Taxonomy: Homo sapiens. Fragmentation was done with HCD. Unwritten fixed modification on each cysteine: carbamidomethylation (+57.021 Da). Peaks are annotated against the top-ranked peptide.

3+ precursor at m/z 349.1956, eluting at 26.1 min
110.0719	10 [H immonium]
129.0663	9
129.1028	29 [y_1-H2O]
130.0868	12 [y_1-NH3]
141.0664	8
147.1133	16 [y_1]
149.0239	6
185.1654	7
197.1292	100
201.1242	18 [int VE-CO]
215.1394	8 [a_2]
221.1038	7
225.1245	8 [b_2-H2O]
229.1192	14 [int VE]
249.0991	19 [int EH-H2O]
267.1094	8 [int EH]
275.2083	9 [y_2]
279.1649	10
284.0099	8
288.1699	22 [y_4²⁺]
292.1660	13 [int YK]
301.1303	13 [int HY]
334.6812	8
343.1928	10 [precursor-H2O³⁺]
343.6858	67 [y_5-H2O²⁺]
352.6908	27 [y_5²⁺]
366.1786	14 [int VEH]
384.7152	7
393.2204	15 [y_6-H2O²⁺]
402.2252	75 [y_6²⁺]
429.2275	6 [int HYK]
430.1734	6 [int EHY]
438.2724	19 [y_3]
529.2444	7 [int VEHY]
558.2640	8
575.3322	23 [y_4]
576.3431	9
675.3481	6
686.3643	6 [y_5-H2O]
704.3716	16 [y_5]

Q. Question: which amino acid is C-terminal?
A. Lysine, i.e. K.

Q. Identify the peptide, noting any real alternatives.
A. ELVEHYKK
How sure: confident

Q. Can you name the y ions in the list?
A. y1, y2, y3, y4, y5 and y6.

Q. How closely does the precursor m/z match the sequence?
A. The calculated m/z comes out at 349.1941, for an error of +4.4 ppm.

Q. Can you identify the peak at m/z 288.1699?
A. You are looking at y_4²⁺ at m/z 288.1699, which corresponds to the last 4 residues (HYKK), charge 2+.

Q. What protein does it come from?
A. SH2/SH3 adapter protein NCK1 (NCK1, P16333), residues 351 to 358; it is shared, with other genes numbering 1.